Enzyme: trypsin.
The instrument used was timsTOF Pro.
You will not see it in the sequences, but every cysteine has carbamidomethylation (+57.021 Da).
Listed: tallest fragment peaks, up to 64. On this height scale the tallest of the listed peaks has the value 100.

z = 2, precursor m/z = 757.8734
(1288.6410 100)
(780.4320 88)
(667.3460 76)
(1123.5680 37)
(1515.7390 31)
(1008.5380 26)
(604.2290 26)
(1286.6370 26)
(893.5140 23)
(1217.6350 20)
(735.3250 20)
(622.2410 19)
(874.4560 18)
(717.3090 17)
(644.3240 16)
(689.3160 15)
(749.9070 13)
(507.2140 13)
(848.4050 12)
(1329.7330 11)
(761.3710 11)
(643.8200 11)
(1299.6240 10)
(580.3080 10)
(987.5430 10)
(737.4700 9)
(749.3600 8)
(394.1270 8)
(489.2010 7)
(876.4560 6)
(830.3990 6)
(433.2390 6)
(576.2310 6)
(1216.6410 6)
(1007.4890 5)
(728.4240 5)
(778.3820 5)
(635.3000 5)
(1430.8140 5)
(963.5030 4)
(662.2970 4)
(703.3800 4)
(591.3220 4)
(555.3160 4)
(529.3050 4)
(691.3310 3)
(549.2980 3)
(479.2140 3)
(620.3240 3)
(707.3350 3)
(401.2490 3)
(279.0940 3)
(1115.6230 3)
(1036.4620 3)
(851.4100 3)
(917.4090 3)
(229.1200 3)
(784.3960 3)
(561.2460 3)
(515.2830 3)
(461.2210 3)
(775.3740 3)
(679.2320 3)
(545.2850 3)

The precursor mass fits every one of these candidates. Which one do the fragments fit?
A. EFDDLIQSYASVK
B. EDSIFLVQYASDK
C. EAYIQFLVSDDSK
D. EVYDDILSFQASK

Option D. Matched b and y fragment ions: 0 for A, 0 for B, 0 for C and 14 for D.

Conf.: 99%
Ion assignments:
* 780.43 = y7
* 667.35 = y6
* 1123.57 = y10
* 1008.54 = y9
* 604.23 = b5-H2O
* 1286.64 = y11
* 893.51 = y8
* 735.33 = b6
* 622.24 = b5
* 717.31 = b6-H2O
* 644.32 = y11++ iso1
* 507.21 = b4
* 848.41 = b7
* 643.82 = y11++
* 580.31 = y5
* 749.36 = precursor-NH3++
* 394.13 = internal YDD
* 489.20 = b4-H2O
* 830.40 = b7-H2O
* 433.24 = y4
* 635.30 = y11-NH3++
* 479.21 = a4
* 229.12 = b2